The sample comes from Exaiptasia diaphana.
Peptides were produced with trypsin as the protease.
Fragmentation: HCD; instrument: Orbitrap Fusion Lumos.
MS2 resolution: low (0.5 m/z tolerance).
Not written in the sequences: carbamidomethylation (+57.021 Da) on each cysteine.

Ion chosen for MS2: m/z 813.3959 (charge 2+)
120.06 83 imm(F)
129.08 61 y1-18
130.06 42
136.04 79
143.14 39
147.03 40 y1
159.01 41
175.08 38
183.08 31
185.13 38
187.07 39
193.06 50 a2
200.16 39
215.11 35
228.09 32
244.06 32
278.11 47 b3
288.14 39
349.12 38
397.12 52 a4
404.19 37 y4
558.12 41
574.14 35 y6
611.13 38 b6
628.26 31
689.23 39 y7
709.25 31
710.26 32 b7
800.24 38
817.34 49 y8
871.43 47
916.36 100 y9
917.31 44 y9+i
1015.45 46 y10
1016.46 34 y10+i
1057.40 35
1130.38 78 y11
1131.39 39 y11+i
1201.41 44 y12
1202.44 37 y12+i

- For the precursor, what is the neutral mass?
  Applying (m/z − 1.00728) × 2 yields 1624.777 Da.

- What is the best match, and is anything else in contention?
  YGGFADVVQDAVDAAK
Probability: 99%